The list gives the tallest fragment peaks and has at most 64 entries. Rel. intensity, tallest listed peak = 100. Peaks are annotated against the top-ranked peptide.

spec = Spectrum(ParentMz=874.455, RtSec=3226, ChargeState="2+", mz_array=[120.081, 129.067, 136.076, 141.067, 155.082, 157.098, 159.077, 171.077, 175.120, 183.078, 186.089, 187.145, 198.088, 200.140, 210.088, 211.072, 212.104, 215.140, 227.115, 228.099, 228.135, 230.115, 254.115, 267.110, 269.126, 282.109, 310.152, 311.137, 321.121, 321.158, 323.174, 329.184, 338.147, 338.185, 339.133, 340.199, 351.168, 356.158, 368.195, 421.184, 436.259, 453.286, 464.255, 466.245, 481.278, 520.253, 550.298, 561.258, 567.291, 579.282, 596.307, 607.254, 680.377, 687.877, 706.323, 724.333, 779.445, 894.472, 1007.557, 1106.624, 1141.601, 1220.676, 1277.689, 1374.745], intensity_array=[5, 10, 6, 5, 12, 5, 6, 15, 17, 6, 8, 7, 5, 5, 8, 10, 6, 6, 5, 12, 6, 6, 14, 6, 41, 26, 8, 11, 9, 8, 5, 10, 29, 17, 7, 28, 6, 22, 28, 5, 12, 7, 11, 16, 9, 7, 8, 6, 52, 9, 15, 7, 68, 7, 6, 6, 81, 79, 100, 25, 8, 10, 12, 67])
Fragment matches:
- b2, 129.067
- immonium Y, 136.076
- internal PG, 155.082
- y1, 175.120
- b3, 186.089
- internal LT-CO, 187.145
- internal TQ-H2O, 212.104
- internal LT, 215.140
- internal TQ, 230.115
- internal PGN, 269.126
- y2-NH3, 321.158
- y2, 338.185
- b5-H2O, 356.158
- internal PGNV, 368.195
- y3, 466.245
- internal PGNVL, 481.278
- y4, 567.291
- internal PGNVLD, 596.307
- y5, 680.377
- y12^2+, 687.877
- b9-NH3, 724.333
- y6, 779.445
- y7, 894.472
- y8, 1007.557
- y9, 1106.624
- y10, 1220.676
- y11, 1277.689
- y12, 1374.745
Putative IDs:
1. GAGSTPGNVLDVLTQYR [0.99]
Calculated monoisotopic mass: 1746.8901 Da
Backbone bonds with an ion: 14 of 16
From protein: Phospholipase B1, membrane-associated (PLB1, Q6P1J6)
Residues: 406-422
Order not fixed by the main ion series: G1-A2, S4-T5

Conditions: The biological source of the sample is Homo sapiens. Fragmentation used: HCD.